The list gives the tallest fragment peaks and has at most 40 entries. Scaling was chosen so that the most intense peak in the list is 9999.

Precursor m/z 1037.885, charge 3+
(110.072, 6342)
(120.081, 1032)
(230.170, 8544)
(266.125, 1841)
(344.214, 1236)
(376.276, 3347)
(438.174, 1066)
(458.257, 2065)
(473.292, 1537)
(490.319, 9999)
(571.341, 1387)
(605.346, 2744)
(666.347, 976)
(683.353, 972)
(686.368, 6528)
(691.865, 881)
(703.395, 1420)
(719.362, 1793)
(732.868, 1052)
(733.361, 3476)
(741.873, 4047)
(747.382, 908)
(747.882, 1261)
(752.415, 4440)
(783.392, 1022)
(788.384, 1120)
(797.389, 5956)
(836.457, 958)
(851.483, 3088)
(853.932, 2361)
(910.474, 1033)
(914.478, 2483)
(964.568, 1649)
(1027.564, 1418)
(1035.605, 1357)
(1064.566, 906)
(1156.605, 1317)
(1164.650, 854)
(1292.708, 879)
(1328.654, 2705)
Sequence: [TMT6plex]-NNIDK[Succinyl]LEGDHQLIQEALVFDNK[TMT6plex] [90%]
Mods: a TMT 6/10/11-plex tag on the N-terminus, succinylation on K5 and a TMT 6/10/11-plex tag on K22
Elemental formula: C131[13C]8H221N33[15N]2O45
Bonds covered: 20 of 21
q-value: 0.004
Taxon: Mus musculus
Neutral mass: 3110.633 Da
Order taken from the database: G8-D9
Peak assignments: 110.072 = immonium H; 120.081 = immonium F; 230.170 = whole tag; 266.125 = internal HQ; 344.214 = b(1); 376.276 = y(1); 438.174 = internal GDHQ; 458.257 = b(2); 473.292 = y(2)-NH3; 490.319 = y(2); 571.341 = b(3); 605.346 = y(3); 686.368 = b(4); 703.395 = y(10)(2+); 733.361 = b(10)(2+); 752.415 = y(4); 788.384 = b(11)-H2O(2+); 797.389 = b(11)(2+); 851.483 = y(5); 853.932 = b(12)(2+); 910.474 = b(13)(2+); 914.478 = b(5); 964.568 = y(6); 1027.564 = b(6); 1035.605 = y(7); 1156.605 = b(7); 1164.650 = y(8); 1292.708 = y(9); 1328.654 = b(9)

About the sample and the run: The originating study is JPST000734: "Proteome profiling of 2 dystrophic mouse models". This sample is of Mus musculus origin. Recorded for this sample: strain: C57BL/6 background; material: tibialis anterior muscle; health: mixed: healthy and Duchenne muscular dystrophy models; multiplexed genotypes: wild type, mdx, mdx52 (3 mice each); fraction: IEF fraction 18. Digest: trypsin. Measured on Q Exactive (HCD).